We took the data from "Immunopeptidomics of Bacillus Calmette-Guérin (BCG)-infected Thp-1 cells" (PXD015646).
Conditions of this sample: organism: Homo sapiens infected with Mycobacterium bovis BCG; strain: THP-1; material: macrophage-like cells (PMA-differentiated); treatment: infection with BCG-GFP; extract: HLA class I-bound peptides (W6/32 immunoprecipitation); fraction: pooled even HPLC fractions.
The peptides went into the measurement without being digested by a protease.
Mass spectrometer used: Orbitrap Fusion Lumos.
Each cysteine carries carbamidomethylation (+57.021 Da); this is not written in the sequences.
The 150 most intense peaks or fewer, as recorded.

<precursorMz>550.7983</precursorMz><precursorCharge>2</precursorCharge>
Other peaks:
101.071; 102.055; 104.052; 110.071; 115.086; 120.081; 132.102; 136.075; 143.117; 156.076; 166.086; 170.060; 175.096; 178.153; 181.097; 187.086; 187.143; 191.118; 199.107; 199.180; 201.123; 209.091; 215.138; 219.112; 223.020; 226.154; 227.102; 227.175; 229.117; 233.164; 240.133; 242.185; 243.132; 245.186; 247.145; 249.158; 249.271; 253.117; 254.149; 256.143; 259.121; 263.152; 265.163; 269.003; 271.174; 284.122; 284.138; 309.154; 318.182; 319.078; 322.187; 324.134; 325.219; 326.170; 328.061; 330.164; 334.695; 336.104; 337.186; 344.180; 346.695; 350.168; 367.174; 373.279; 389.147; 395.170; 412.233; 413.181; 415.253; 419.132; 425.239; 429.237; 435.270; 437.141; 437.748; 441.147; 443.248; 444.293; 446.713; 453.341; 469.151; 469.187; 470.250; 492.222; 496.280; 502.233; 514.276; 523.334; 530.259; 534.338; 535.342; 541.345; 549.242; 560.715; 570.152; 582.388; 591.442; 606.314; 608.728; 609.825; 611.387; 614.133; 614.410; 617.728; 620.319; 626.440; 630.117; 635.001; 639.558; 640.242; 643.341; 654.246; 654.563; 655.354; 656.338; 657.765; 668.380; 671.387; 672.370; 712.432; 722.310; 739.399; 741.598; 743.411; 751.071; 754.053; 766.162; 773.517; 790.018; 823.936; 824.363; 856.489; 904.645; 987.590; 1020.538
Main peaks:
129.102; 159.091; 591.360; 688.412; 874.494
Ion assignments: 166.086 -> y1, 322.187 -> y2, 435.270 -> y3, 534.338 -> y4, 591.360 -> y5, 688.412 -> y6, 874.494 -> y7, 437.748 -> y7++, 227.102 -> b2, 413.181 -> b3, 671.387 -> y6-NH3, 429.237 -> y7-NH3++, 209.091 -> b2-H2O, 395.170 -> b3-H2O, 492.222 -> b4-H2O, 102.055 -> a1, 199.107 -> a2, 254.149 -> int. PGV, 256.143 -> int. PW-CO, 284.138 -> int. PW, 523.334 -> int. PGVIR, 120.081 -> immonium F, 159.091 -> immonium W, 535.342 -> y4 13C
Possible sequences:
  EPWPGVIRF (99%)
Molecular formula: C54H77N13O12
Calculated mass: 1099.5815 Da
Intensity explained: 61%
Bonds covered: 7 of 8
Order not fixed by the main ion series: E1-P2